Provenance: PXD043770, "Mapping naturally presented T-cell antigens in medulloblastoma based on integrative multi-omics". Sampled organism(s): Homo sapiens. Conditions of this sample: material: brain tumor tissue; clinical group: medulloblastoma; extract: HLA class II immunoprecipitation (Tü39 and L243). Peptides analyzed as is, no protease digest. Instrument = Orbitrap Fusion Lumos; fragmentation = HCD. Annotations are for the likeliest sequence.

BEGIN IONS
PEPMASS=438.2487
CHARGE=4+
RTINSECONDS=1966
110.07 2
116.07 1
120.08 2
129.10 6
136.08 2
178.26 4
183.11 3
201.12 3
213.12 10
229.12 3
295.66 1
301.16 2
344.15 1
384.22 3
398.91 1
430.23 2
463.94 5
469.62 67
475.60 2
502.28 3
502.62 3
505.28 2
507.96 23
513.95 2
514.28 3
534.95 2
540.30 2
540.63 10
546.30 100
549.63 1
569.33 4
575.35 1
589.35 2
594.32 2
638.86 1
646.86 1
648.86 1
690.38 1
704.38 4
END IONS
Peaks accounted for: {"y1": 116.07, "a2": 201.12, "y2": 213.12, "b2": 229.12, "b3": 344.15, "y6++": 384.22, "y11+++": 469.62, "y8++": 505.28, "y12+++": 507.96, "y13+++": 546.30, "y9++": 569.33, "y10-NH3++": 638.86}
Matches:
1. LDDIRKIERNRQPP, 0.99
Modifications: none
Monoisotopic mass: 1748.9646 Da
Precursor error: +0.6 ppm
Bond coverage: 8 of 13
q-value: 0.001
Measured neutral mass: 1748.966 Da
Residues the ladder does not order: I4-R5, I7-E8, R9-Q12